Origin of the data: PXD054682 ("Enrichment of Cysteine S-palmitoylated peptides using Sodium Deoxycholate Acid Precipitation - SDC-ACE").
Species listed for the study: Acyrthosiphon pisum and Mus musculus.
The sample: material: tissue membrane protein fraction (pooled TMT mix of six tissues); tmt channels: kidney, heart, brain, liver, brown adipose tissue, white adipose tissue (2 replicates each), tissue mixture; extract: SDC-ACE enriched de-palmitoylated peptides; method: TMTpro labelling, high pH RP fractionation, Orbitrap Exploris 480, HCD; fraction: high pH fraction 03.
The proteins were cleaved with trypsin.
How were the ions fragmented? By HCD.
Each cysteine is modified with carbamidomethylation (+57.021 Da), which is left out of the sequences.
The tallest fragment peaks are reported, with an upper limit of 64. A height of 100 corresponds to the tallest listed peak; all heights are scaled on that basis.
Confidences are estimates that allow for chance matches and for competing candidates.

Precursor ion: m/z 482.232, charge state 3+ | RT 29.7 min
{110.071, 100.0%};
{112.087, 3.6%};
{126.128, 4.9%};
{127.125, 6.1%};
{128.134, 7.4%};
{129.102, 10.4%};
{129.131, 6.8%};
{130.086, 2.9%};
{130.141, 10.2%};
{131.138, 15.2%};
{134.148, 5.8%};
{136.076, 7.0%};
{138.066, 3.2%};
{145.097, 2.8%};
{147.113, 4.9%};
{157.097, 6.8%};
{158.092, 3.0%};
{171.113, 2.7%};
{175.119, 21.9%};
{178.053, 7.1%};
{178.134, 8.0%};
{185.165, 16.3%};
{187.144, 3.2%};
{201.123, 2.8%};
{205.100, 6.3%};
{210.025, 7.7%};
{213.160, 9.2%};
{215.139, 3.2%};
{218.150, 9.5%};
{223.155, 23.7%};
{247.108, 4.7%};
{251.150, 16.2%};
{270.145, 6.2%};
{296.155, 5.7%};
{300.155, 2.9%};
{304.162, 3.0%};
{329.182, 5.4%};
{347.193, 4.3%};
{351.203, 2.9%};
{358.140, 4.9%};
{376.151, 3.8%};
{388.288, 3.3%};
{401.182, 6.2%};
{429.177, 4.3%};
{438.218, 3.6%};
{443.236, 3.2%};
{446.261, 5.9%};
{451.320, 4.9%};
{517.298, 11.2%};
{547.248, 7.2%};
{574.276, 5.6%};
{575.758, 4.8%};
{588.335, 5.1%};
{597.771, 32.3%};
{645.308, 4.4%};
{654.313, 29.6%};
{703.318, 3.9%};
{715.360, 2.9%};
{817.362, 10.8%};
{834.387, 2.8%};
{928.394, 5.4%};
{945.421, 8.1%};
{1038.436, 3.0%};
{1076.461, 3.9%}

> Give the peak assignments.
y(1) at 175.119, y(2) at 304.162, y(4)^2 at 296.155, y(6) at 834.387, y(8)^2 at 547.248, y(9)^2 at 597.771, y(10)^2 at 654.313, b(2) at 251.150, y(1)-NH3 at 158.092, y(3)-NH3 at 443.236, y(4)-NH3 at 574.276, y(5)-NH3 at 703.318, y(6)-NH3 at 817.362, y(7)-NH3 at 945.421, y(8)-NH3 at 1076.461, y(10)-H2O^2 at 645.308, a(2) at 223.155, internal LT-CO at 187.144, internal LT at 215.139, imm(H) at 110.071, imm(R-NH3) at 112.087

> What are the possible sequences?
HLTMQNEMRER, 0.99

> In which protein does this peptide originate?
Plasminogen receptor (KT) (Plgrkt, Q9D3P8, Mus musculus), residues 31 to 41.